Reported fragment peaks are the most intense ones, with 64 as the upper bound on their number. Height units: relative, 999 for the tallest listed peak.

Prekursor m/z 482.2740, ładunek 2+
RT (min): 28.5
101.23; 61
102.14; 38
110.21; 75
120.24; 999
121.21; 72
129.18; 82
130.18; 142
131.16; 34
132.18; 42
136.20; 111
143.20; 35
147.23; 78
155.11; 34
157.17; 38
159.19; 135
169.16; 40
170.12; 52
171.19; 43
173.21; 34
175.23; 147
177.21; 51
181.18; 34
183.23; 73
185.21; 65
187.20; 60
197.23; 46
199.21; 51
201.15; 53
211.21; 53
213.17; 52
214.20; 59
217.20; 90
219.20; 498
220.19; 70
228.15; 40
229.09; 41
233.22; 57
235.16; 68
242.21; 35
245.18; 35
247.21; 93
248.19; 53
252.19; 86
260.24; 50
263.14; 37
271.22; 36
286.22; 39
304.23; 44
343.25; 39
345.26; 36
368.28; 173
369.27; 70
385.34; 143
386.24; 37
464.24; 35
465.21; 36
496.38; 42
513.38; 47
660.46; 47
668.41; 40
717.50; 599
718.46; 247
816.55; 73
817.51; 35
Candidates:
1) FVGFQPIR 99%
Modified residues: none; Elemental formula: C47H70N12O10; Mass error: -0.4 ppm; Cleavages seen: 6 of 7; Protein: dolichyl-diphosphooligosaccharide--protein glycotransferase (STT3B, A0A7M6UPZ2); Protein positions: 279-286; Taxon: Apis mellifera; Peptide ends: one end was not made by the enzyme
Peaks accounted for:
| m/z | ion |
|---|---|
| 157.17 | y1-H2O |
| 175.23 | y1 |
| 219.20 | a2 |
| 247.21 | b2 |
| 271.22 | y2-NH3 |
| 286.22 | b3-H2O |
| 304.23 | b3 |
| 368.28 | y3-NH3 |
| 385.34 | y3 |
| 386.24 | y3 13C |
| 496.38 | y4-NH3 |
| 513.38 | y4 |
| 660.46 | y5 |
| 717.50 | y6 |
| 718.46 | y6 13C |
| 816.55 | y7 |
| 817.51 | y7 13C |

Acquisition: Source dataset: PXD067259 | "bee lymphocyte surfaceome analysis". Sample species: Apis mellifera. Conditions of this sample: material: hemocytes; extract: cell-surface tryptic shaving peptides. Proteins were subjected to digestion with trypsin. The mass spectrometer used was Orbitrap Exploris 240, with HCD as the fragmentation method. Low-resolution MS/MS; allow 0.5 m/z on fragment masses.